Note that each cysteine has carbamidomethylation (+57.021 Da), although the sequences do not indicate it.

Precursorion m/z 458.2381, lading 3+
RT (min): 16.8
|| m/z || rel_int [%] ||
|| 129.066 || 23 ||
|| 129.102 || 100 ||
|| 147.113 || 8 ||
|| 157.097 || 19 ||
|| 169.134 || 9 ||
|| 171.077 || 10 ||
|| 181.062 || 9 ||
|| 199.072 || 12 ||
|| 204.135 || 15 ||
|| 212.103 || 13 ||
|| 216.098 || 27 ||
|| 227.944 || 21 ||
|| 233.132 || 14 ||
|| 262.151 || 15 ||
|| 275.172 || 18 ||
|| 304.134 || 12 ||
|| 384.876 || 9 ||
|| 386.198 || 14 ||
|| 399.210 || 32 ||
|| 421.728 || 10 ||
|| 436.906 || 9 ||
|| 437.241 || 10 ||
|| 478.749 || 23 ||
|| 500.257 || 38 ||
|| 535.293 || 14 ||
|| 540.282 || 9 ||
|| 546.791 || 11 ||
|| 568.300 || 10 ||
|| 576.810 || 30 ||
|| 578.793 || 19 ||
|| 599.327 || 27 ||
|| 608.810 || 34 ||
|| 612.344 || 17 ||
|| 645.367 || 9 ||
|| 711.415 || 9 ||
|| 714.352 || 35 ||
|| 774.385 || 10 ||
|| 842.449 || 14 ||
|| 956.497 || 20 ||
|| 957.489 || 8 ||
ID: GVM(ox)INKDVTHSR 99%
Bonds covered: 9 of 11
Residues whose order the peaks leave open: G1-V2, S11-R12
Fragment matches:
129.102,a_2
157.097,b_2
262.151,y_2
304.134,b_3
399.210,y_3
421.728,y_7^2+
436.906,precursor-64^3+
437.241,precursor-64^3+ M+1
478.749,y_8^2+
500.257,y_4
535.293,y_9^2+
576.810,y_10-64^2+
599.327,y_5
608.810,y_10^2+
714.352,y_6
774.385,b_7
842.449,y_7
956.497,y_8

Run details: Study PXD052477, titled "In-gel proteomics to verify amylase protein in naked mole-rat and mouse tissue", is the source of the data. Organisms in this study: Mus musculus and Heterocephalus glaber. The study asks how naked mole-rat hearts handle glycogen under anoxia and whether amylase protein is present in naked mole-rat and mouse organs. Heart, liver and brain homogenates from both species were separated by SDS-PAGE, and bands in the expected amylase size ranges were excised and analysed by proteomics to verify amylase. Recorded for this sample: extract: in-gel tryptic digest. Digested with trypsin. Run on Orbitrap Exploris 480, fragmented with HCD.